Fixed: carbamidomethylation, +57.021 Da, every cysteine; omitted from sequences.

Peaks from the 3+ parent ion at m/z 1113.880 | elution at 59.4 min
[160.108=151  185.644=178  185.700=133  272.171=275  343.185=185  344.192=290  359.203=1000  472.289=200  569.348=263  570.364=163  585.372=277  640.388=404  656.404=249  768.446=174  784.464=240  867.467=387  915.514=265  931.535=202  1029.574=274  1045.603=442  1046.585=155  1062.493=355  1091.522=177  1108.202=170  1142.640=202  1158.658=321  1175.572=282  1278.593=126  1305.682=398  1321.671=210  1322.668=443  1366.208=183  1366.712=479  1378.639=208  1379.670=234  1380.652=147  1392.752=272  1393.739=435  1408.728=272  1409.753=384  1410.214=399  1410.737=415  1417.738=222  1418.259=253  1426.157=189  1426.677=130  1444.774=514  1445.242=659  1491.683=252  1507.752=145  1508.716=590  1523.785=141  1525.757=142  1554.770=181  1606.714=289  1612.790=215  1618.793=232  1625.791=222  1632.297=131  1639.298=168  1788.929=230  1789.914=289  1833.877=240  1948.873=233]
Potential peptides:
1. SEECSQKPVLFGEDPLDSYLNFQALISPR [99%]
PTMs: only the fixed ones | Theoretical neutral mass: 3338.6129 Da | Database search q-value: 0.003 | Measured neutral mass: 3338.618 Da
Marked peaks:
- 359.203: y3
- 1508.716: c13
- 1366.712: z24++ iso1
- 1393.739: z12+H
- 640.388: z6
- 1305.682: z11
- 867.467: y15++
- 1409.753: z25++
- 1062.493: c9
- 1158.658: y10
- 344.192: z3+H
- 1606.714: b14
- 1175.572: c10
- 585.372: y5
- 272.171: y2
- 1029.574: z9
- 1408.728: y25-H2O++
- 1392.752: z12
- 915.514: z8
- 569.348: z5
- 1491.683: b13
- 656.404: y6
- 1833.877: c16
- 784.464: y7
- 1379.670: c12
- 1948.873: c17
- 1618.793: z28++
- 1417.738: y25++
- 1142.640: z10
- 931.535: y8
- 472.289: y4
- 1426.157: b25-NH3++
- 343.185: z3
- 1366.208: z24++
- 768.446: z7
- 1108.202: parent-NH3+++
- 570.364: z5+H
- 1507.752: z13
- 1523.785: y13
- 1278.593: b22++

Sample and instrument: Recorded for this sample: run type: standard; material: synthetic tryptic peptide pool. Mass spectrometer Orbitrap Fusion ETD, fragmentation EThcD. These are synthetic peptides, not a digest.